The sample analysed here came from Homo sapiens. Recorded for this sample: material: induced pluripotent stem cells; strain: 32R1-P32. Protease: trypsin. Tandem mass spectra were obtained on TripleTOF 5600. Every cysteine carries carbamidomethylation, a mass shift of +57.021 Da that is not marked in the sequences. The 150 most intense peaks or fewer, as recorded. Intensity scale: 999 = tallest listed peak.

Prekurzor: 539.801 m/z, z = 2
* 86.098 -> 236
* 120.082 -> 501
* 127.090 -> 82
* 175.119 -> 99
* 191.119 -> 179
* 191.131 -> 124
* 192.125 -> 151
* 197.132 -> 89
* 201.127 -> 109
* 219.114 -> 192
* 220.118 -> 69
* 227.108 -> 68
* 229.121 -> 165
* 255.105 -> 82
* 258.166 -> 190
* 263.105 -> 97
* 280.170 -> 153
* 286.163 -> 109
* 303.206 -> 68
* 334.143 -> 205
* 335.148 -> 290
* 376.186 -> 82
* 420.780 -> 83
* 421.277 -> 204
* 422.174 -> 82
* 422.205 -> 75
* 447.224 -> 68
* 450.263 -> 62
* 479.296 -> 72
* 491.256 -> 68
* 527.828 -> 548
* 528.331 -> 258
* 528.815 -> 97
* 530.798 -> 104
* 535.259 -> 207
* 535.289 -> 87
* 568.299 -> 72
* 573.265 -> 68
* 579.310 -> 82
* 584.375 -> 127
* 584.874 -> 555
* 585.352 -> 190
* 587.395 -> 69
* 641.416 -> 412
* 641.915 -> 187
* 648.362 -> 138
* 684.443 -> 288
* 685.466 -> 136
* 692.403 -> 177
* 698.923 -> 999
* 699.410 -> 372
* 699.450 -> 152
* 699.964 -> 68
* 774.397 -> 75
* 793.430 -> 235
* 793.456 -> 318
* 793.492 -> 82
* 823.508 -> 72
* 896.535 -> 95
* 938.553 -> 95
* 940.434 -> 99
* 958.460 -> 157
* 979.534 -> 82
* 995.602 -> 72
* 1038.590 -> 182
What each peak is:
303.21  y3 +VGK
579.31  y5 +EF
692.40  y6 +L
793.46  y7 +T
979.53  y8 +W
286.16  b2 +VW
258.17  a2
530.80  p-H2O(2+)
86.10  imm(L/I)
120.08  imm(F)
Candidate: VWTLEFVGK
Probability correct: 0.99
Not ruled out: nothing close
Modified residues: none; Cleavages seen: 5 of 8; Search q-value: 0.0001; Source protein: BEN domain-containing protein 3 (BEND3, Q5T5X7); Protein positions: 630-638; Protein's organism: Homo sapiens; Order not shown by the fragments: E5-F6, V7-K9